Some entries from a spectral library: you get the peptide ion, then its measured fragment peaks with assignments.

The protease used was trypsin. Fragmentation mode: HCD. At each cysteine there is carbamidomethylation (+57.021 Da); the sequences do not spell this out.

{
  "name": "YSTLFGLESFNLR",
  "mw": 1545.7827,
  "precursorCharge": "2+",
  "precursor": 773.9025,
  "mz_values": [1196.628,1195.635,1082.576,935.496,825.402,820.466,765.391,637.329,636.347,629.369,503.200,460.308,334.141,316.131,288.206,238.704,233.167,229.480,223.109,199.181,197.760],
  "intensity_values": [0.21,0.19,1.00,0.85,0.19,0.19,0.35,0.17,0.34,0.16,0.15,0.17,0.48,0.17,0.17,0.16,0.15,0.17,0.17,0.25,0.16],
  "assignment": ["y10 isotope","y10","y9","y8","","","y6","","y5","","","","b3-H2O","","y2","","","","a2","",""]
}
Est. probability: 99%

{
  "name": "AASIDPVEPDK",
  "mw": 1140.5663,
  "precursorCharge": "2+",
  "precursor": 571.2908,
  "mz_values": [1000.483,999.513,829.882,809.366,799.381,684.358,665.294,481.219,363.834,362.848,359.194,326.171,230.115,201.123,199.852,190.364,185.093,174.775,173.129,169.133,166.652,159.092,159.076,147.113,145.062,143.082,136.076,133.407,130.066,129.102,129.066],
  "intensity_values": [0.22,0.29,0.13,0.19,0.44,1.00,0.14,0.15,0.22,0.16,0.61,0.15,0.30,0.22,0.12,0.13,0.15,0.12,0.47,0.14,0.14,0.45,0.15,0.14,0.21,0.34,0.24,0.13,0.39,0.31,0.20],
  "assignment": ["","y9","","","y7","y6","","","","","y3","internal IDP","b3","","","","","","","","","","","y1","","b2","","","","y1-H2O",""]
}
Est. probability: 99%

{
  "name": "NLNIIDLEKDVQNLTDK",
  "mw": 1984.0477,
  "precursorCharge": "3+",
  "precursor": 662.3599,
  "mz_values": [1417.726,1190.633,1189.594,1060.577,941.506,932.467,927.409,892.393,883.880,880.468,879.479,828.389,827.872,822.456,765.910,718.372,709.851,709.366,701.350,651.858,647.319,634.112,606.337,476.272,469.563,363.189,351.199,343.170,342.178,341.223,262.141,260.197,256.130,228.135,215.140,212.103,211.108,203.086,201.122,200.140,199.181,186.125,183.113,175.090,173.129,166.085,155.119],
  "intensity_values": [0.07,0.10,0.09,0.11,0.07,0.22,0.14,0.15,0.06,0.08,0.10,0.05,0.17,0.10,0.16,0.07,0.07,0.09,0.07,0.10,0.05,0.05,0.07,0.06,0.05,0.11,0.05,0.06,0.08,0.07,0.09,0.05,0.05,0.43,0.06,0.06,0.06,0.07,0.08,1.00,0.10,0.15,0.18,0.16,0.07,0.05,0.16],
  "assignment": ["y12","","y10","y9","","y8","","","","","y15++","","","y14++","y13++","y6","","y12++","y6-NH3","y11++","","","","y4","","y3","","","b3","","y2","","","b2","internal LT","","b2-NH3","","","a2","","","","","","",""]
}
Est. probability: 99%

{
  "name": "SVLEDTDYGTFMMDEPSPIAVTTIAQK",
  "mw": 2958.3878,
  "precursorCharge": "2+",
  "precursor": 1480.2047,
  "mz_values": [2316.090,2201.062,2200.087,2037.993,2037.018,1980.000,1878.925,1733.858,1731.884,1600.828,1470.761,1469.785,1360.559,1354.774,1341.588,1337.721,1336.742,1277.509,1228.537,1225.714,1210.515,1208.686,1192.515,1128.644,1081.464,1063.459,1041.637,962.417,923.393,905.390,877.363,831.496,792.305,782.297,761.473,761.323,760.483,760.330,749.426,742.327,724.318,678.426,661.391,574.237,565.337,560.345,556.225,544.260,468.285,466.264,461.148,459.292,459.213,443.142,429.238,427.184,358.161,346.209,300.193,282.181,275.172,258.145,257.161,243.135],
  "intensity_values": [0.08,0.17,0.11,0.36,0.35,0.13,0.24,0.10,0.41,0.40,0.28,0.41,0.07,0.31,0.06,0.09,0.10,0.06,0.09,1.00,0.14,0.06,0.07,0.07,0.08,0.15,0.44,0.07,0.10,0.12,0.07,0.48,0.06,0.08,0.07,0.06,0.24,0.16,0.07,0.11,0.08,0.06,0.78,0.18,0.14,0.24,0.06,0.09,0.08,0.07,0.07,0.18,0.07,0.07,0.10,0.06,0.18,0.55,0.17,0.05,0.10,0.14,0.07,0.10],
  "assignment": ["","","y20","","y19","y18","y17","","y16","y15","","y14","","y13","b12-H2O","y13-NH3","y13-H2O","","b11","y12","b11-H2O","y12-NH3","","y11","b10","b10-H2O","y10","b9-H2O","b8","b8-H2O","","y8","","","","","","b7","","b7-H2O","","","y6","","internal PSPIAV","y5","","b5","","internal PSPIA","","y4","internal LEDT","","b4","","internal LED","y3","b3","b3-H2O","y2","y2-NH3","y2-H2O","internal LE"]
}
Est. probability: 99%